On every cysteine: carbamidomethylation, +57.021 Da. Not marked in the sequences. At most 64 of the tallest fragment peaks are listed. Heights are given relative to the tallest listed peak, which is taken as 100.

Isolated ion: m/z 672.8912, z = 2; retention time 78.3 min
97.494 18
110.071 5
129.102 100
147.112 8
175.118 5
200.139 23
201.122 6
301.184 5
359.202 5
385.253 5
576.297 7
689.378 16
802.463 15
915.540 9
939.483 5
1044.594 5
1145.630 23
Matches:
1. AKTELLLSAEAAK: 0.99
PTMs: none | Molecular formula: C59H105N15O20 | Theoretical neutral mass: 1343.7660 Da | Bond coverage: 7 of 12 | Measured neutral mass: 1343.768 Da
Interpreted peaks: y1-H2O at 129.102, y1 at 147.112, b2 at 200.139, y2-NH3 at 201.122, b3 at 301.184, y6 at 576.297, y7 at 689.378, y8 at 802.463, y9 at 915.540, y10 at 1044.594, y11 at 1145.630

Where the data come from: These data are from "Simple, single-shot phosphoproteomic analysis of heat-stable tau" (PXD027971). The study covers Macaca mulatta and Rattus norvegicus. Experimental condition: material: dorsolateral prefrontal cortex; time: 7 years of age; age group: young; extract: heat-stable fraction, total lysate (unenriched). Proteolysis: trypsin. Recorded on Q Exactive.